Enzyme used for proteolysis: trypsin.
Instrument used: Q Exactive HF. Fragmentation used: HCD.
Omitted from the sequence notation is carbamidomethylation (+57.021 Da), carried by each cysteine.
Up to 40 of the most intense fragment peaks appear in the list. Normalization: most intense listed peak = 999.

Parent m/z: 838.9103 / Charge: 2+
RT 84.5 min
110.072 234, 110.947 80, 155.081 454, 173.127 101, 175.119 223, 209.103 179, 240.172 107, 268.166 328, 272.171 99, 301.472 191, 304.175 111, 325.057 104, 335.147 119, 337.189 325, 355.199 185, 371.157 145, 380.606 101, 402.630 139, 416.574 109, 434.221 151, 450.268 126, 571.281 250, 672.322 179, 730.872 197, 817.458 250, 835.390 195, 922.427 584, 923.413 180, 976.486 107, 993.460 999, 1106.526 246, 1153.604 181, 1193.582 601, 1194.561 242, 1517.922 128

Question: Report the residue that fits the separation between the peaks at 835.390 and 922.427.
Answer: The difference is 87.037, which corresponds to serine (S), residue mass 87.032.

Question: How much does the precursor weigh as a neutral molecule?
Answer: The value is 1675.806 Da, the product of (m/z − 1.00728) and 2.

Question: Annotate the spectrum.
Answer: 175.119 = y1, 335.147 = y2, 434.221 = y3, 672.322 = y5, 835.390 = y6, 922.427 = y7, 993.460 = y8, 1193.582 = y10, 730.872 = y13^2, 371.157 = b4, 571.281 = b6, 1106.526 = b11, 155.081 = PG internal, 268.166 = PGL internal, 355.199 = PGLS internal, 110.072 = immonium H

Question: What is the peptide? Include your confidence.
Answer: {"TDPGLSIASYTHVCR": "confident, 99%"}

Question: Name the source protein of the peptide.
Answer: UPAR/Ly6 domain-containing protein (A0A8D0NWG3), residues 91 to 105; it is shared, with other genes numbering 3.

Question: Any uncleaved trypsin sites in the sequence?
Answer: Count: 0.

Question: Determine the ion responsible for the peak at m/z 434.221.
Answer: m/z 434.221 = y3; the last 3 residues (VCR), charge 1+.

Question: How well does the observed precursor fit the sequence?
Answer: By calculation the m/z is 838.9067, which means an error of +4.3 ppm.